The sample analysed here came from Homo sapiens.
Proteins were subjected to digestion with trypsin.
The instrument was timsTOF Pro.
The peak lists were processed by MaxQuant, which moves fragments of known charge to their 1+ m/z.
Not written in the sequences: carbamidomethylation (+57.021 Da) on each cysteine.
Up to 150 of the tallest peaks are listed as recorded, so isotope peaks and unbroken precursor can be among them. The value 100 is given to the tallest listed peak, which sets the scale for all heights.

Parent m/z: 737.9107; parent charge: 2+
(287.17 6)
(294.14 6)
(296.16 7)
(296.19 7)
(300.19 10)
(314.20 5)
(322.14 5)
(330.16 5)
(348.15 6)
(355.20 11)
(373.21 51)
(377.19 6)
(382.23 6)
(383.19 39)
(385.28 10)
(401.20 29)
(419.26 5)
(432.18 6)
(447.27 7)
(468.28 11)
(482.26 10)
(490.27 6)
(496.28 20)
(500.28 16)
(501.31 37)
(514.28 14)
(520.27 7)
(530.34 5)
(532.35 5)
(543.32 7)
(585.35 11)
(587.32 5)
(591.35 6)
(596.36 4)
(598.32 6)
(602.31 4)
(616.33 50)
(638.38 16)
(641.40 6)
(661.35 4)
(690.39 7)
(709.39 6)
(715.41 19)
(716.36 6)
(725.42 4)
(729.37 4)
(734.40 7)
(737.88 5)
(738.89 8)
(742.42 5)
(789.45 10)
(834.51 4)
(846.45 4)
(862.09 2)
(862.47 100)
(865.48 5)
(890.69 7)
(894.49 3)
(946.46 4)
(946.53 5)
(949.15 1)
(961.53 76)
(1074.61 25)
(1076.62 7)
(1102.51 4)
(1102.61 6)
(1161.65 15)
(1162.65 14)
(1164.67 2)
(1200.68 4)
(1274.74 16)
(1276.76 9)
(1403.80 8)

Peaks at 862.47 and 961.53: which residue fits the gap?
That is a gap of 99.06, so it matches valine (V) (residue mass 99.07).

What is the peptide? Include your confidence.
1. AELSLVFVDKPEK, 0.99

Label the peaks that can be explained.
373.21 [y3] | 501.31 [y4] | 616.33 [y5] | 715.41 [y6] | 862.47 [y7] | 961.53 [y8] | 1074.61 [y9] | 1161.65 [y10] | 1274.74 [y11] | 1403.80 [y12] | 401.20 [b4] | 514.28 [b5] | 1102.61 [b10] | 355.20 [y3-H2O] | 598.32 [y5-H2O] | 296.16 [b3-H2O] | 383.19 [b4-H2O] | 496.28 [b5-H2O] | 742.42 [b7-H2O] | 330.16 [int(ELS)] | 490.27 [int(FVDK)] | 1162.65 [y10+i]